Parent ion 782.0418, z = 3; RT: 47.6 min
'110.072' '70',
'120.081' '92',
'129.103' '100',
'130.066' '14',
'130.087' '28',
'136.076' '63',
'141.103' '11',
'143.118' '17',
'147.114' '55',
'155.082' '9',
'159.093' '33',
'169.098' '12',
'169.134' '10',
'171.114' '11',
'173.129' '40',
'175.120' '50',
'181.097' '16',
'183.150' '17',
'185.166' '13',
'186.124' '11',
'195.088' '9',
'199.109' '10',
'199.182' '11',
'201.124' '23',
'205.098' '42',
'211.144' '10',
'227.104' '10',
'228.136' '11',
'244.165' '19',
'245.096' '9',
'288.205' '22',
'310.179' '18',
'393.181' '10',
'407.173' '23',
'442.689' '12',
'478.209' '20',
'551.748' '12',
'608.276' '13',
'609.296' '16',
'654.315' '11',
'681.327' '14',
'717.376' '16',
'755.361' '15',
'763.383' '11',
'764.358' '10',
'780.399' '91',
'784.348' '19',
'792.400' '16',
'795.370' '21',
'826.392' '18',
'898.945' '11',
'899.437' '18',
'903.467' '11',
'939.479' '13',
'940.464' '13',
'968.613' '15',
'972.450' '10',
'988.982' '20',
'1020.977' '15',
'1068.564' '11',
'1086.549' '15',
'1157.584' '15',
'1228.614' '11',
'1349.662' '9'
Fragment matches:
ion	m/z
y1-H2O	129.103
Imm-F	120.081
Imm-H	110.072
Imm-Y	136.076
y1	147.114
b2	205.098
y1-NH3	130.087
b16++	795.370
y19-CH4SO++	988.982
y7	826.392
y2	310.179
y9	1086.549
y19++	1020.977
y10	1157.584
y6	755.361
y8	939.479
y5	654.315
y11	1228.614
y17++	898.945
y18++	972.450
What it could be:
1. FGVPM(ox)GYGGPHAAFLATSQEYK	0.99
PTMs: oxidation on M5
Observed mass: 2343.104 Da
Order taken from the database: F1-G2, G6-H11, S18-E20

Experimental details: Protease for the digest: trypsin. Fragment ions were generated by HCD.